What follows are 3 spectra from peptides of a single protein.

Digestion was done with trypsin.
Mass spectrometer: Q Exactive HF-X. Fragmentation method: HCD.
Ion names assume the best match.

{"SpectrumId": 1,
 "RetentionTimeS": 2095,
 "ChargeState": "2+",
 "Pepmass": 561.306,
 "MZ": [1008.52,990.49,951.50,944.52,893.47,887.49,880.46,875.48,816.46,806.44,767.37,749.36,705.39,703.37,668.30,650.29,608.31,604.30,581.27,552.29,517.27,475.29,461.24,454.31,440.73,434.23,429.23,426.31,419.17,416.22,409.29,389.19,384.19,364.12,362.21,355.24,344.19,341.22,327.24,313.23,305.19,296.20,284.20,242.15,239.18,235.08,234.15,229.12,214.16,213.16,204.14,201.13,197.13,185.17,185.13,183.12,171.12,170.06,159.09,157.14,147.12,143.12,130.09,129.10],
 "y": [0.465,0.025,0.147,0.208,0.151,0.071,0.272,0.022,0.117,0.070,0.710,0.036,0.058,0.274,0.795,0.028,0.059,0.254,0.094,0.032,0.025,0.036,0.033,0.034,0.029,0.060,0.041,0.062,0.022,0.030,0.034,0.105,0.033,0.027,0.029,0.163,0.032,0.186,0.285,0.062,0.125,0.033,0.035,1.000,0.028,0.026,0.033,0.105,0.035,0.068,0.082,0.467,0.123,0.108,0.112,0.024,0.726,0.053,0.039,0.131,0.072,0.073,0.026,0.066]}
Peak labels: {"147.12": "y1", "204.14": "y2", "305.19": "y3", "434.23": "y4", "581.27": "y5", "668.30": "y6", "767.37": "y7", "384.19": "y7 2+", "880.46": "y8", "440.73": "y8 2+", "951.50": "y9", "1008.52": "y10", "171.12": "b2", "242.15": "b3", "355.24": "b4", "454.31": "b5", "129.10": "y1-H2O", "130.09": "y1-NH3", "416.22": "y4-H2O", "517.27": "y5-CH4SO", "604.30": "y6-CH4SO", "650.29": "y6-H2O", "703.37": "y7-CH4SO", "749.36": "y7-H2O", "816.46": "y8-CH4SO", "887.49": "y9-CH4SO", "944.52": "y10-CH4SO", "143.12": "a2", "214.16": "a3", "327.24": "a4", "426.31": "a5", "552.29": "parent-H2O 2+", "157.14": "internal-AL-CO", "185.13": "internal-AL", "185.17": "internal-LV-CO", "213.16": "internal-LV", "235.08": "internal-SM(ox)", "284.20": "internal-ALV", "341.22": "internal-GALV", "364.12": "internal-SM(ox)E"}
Possible sequences:
1. IGALVSM(ox)ETGK, 0.99
Probable co-eluting peptide: DLSTTEIQSK [z=2] - b2 229.12, y2 234.15, y3 362.21, y4 475.29, y6 705.39, y7 806.44, y8 893.47

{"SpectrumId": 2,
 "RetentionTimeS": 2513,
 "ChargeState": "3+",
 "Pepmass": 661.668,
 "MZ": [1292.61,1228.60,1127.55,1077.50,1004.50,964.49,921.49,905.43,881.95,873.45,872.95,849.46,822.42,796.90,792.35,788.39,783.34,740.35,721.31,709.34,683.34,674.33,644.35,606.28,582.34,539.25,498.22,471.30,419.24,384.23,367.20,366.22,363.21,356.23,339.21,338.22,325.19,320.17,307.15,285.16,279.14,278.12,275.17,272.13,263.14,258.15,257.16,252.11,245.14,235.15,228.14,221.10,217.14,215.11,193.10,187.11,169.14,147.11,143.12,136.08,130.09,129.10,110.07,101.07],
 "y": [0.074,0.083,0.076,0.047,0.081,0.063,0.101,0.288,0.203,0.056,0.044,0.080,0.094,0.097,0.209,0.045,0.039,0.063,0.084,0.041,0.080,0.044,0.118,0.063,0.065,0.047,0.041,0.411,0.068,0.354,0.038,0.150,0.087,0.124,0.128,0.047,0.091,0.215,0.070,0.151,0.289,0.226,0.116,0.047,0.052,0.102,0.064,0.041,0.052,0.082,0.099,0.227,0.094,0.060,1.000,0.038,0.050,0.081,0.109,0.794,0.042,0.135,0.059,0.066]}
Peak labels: {"147.11": "y1", "275.17": "y2", "471.30": "y4", "849.46": "y7", "964.49": "y8", "1127.55": "y9", "1228.60": "y10", "683.34": "y11 2+", "740.35": "y12 2+", "796.90": "y13 2+", "881.95": "y15 2+", "221.10": "b2", "278.12": "b3", "129.10": "y1-H2O", "130.09": "y1-NH3", "257.16": "y2-H2O", "258.15": "y2-NH3", "356.23": "y3-H2O", "582.34": "y5-NH3", "674.33": "y11-H2O 2+", "788.39": "y13-NH3 2+", "872.95": "y15-H2O 2+", "873.45": "y15-NH3 2+", "193.10": "a2", "228.14": "internal-IN", "252.11": "internal-NH", "325.19": "internal-QPV", "101.07": "Q immonium", "110.07": "H immonium", "136.08": "Y immonium"}
Possible sequences:
1. GYGIINHTYDSYQPVQK, 0.99

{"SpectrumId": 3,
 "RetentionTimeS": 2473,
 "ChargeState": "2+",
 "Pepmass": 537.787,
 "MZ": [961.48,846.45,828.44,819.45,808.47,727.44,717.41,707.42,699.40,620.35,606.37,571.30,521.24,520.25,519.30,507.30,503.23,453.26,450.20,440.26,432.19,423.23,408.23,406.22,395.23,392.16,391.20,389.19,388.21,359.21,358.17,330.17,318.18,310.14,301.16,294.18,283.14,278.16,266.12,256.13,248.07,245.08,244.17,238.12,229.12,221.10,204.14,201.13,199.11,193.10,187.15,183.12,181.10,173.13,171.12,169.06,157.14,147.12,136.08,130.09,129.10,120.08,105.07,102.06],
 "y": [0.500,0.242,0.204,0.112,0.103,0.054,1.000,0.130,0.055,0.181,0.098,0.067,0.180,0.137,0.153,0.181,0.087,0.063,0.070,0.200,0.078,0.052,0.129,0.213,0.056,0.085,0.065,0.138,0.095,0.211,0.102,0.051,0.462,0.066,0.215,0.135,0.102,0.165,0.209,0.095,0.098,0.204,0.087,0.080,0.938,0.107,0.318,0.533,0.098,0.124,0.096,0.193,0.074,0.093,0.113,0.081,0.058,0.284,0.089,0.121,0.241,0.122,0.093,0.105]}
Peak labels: {"147.12": "y1", "278.16": "y2", "406.22": "y3", "519.30": "y4", "620.35": "y5", "717.41": "y6", "359.21": "y6 2+", "846.45": "y7", "961.48": "y8", "229.12": "b2", "358.17": "b3", "129.10": "y1-H2O", "130.09": "y1-NH3", "388.21": "y3-H2O", "389.19": "y3-NH3", "699.40": "y6-H2O", "828.44": "y7-H2O", "201.13": "a2", "330.17": "a3", "171.12": "internal-PT-CO", "181.10": "internal-PT-H2O", "199.11": "internal-PT", "245.08": "internal-DE", "440.26": "internal-PTLQ", "571.30": "internal-PTLQM", "102.06": "E immonium"}
Possible sequences:
1. IDEPTLQMK, 0.99

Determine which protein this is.
Large ribosomal subunit assembly factor BipA (typA, A0A1D2L7H3, Brochothrix thermosphacta).

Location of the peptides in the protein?
IDEPTLQMK (306-314), GYGIINHTYDSYQPVQK (465-481), IGALVSMETGK (489-499).

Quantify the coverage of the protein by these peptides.
37 out of 609 residues (6%).